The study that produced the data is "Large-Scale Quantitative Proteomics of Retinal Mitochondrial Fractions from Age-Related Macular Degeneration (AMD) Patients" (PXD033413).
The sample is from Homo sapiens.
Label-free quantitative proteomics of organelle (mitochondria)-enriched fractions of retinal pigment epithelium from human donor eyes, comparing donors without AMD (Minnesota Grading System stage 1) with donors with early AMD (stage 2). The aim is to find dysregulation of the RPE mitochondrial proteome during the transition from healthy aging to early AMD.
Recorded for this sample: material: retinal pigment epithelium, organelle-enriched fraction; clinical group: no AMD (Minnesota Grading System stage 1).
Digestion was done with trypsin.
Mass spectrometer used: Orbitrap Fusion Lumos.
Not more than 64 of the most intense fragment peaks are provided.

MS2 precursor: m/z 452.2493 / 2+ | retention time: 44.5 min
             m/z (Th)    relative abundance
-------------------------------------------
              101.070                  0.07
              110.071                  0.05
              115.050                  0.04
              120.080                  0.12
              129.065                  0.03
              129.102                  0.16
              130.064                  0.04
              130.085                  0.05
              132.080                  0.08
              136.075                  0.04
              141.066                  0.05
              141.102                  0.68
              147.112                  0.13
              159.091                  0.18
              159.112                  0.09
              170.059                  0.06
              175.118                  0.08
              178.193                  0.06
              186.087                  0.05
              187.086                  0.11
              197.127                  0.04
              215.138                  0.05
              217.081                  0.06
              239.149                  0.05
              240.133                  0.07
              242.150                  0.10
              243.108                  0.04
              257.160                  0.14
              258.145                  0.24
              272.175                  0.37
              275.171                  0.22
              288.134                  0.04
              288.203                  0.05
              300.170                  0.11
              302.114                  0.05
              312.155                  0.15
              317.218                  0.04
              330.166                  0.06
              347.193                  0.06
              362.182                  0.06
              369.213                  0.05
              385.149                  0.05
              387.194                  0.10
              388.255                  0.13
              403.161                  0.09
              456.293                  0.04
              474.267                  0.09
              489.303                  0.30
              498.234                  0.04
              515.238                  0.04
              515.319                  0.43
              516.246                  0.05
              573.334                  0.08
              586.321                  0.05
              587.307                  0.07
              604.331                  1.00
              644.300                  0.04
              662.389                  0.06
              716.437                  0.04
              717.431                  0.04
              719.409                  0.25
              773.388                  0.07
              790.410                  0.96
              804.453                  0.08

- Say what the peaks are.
  y1 at 147.11, y2 at 275.17, y3 at 388.26, y4 at 489.30, y5 at 604.33, y6 at 790.41, b2 at 300.17, b4 at 516.25, y1-H2O at 129.10, y1-NH3 at 130.09, y2-H2O at 257.16, y2-NH3 at 258.15, y5-H2O at 586.32, y5-NH3 at 587.31, y6-NH3 at 773.39, y6-NH3(2+) at 387.19, b4-H2O at 498.23, a2 at 272.18, internal TL-H2O at 197.13, internal TL at 215.14, internal DT at 217.08, internal LQ at 242.15, internal WD at 302.11, internal DTL-H2O at 312.16, internal DTL at 330.17, internal WDT-H2O at 385.15, internal WDT at 403.16, Imm-Q at 101.07, Imm-W at 159.09

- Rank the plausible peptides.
  IWDTLQK (confidence 99%)

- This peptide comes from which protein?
  Leucine-rich PPR motif-containing protein, mitochondrial (LRPPRC, P42704), residues 149 to 155.

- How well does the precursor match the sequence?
  That is an error of -2.3 ppm, since the calculated m/z is 452.2504.